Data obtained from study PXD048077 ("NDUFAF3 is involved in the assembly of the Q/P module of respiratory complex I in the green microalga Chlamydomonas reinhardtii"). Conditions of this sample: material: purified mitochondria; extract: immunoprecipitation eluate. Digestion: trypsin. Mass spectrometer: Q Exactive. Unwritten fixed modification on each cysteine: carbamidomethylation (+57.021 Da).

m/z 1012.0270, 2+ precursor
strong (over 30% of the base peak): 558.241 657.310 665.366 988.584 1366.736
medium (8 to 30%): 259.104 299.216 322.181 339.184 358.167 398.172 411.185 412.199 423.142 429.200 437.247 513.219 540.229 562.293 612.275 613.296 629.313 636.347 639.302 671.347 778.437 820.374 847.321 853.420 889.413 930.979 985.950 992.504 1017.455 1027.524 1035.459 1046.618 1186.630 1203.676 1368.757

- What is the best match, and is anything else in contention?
  EEVAEVYNTPLLDLVYR
How sure: 99%

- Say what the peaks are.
  b3 at 358.167, b4-H2O at 411.185, b4 at 429.200, y3 at 437.247, b5-H2O at 540.229, b5 at 558.241, a6 at 629.313, b6-H2O at 639.302, b6 at 657.310, y5 at 665.366, y6 at 778.437, b7 at 820.374, y8 at 988.584, b9-H2O at 1017.455, b9 at 1035.459, y10-NH3 at 1186.630, y10 at 1203.676, y11 at 1366.736

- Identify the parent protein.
  biotin synthase (CHLRE_06g261150v5, A0A2K3DMR7), residues 67 to 83.

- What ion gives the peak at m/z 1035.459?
  The ion observed at m/z 1035.459 is b9. It represents the first 9 residues (EEVAEVYNT), charge 1+.

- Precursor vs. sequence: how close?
  +4.2 ppm, based on a calculated m/z of 1012.0228.

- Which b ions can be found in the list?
  b3, b4, b5, b6, b7 and b9.